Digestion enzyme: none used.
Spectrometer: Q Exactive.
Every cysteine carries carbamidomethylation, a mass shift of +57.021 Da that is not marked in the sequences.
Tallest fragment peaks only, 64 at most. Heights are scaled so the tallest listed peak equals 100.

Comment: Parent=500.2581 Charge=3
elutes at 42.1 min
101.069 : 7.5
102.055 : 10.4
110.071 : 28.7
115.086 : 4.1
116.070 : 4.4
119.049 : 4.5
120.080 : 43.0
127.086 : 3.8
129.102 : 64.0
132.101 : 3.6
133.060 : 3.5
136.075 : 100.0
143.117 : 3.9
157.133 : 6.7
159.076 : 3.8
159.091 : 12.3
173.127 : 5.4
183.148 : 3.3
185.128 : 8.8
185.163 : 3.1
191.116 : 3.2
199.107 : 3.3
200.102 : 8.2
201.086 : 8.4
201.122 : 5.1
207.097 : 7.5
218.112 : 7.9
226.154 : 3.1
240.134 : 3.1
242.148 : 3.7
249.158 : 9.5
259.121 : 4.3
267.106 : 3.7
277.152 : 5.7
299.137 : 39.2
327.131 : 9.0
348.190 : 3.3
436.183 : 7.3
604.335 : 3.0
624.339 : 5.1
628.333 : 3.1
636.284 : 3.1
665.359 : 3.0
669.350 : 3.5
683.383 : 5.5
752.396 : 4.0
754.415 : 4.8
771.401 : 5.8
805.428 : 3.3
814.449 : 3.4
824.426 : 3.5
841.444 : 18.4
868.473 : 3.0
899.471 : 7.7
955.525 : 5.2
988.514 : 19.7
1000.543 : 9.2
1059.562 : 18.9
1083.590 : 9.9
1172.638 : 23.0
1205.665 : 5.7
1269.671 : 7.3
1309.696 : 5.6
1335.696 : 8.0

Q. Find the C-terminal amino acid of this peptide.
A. A, alanine.

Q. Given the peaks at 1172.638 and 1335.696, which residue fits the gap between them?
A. The gap comes to 163.058. The residue that fits is tyrosine (Y), residue mass 163.063.

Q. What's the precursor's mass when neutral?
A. In daltons, 1497.752, from (m/z − 1.00728) × 3.

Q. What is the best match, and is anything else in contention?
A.
* YYLAFSAKSHIQA (fairly high)

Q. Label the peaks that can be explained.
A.
y2: 218.112
y6: 683.383
y7: 754.415
y8: 841.444
y9: 988.514
y10: 1059.562
y11: 1172.638
y12: 1335.696
b2: 327.131
y2-H2O: 200.102
y2-NH3: 201.086
y6-H2O: 665.359
y8-NH3: 824.426
a2: 299.137
int LA-CO: 157.133
int SA: 159.076
int LA: 185.128
int IQ: 242.148
int YL-CO: 249.158
int YL: 277.152
int YLA: 348.190
immonium Q: 101.069
immonium H: 110.071
immonium F: 120.080
immonium Y: 136.075

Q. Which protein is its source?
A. Translocon-associated protein subunit delta (SSR4, P51571), residues 161 to 173.

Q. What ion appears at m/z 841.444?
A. At m/z 841.444: y8, corresponding to the last 8 residues (SAKSHIQA), charge 1+.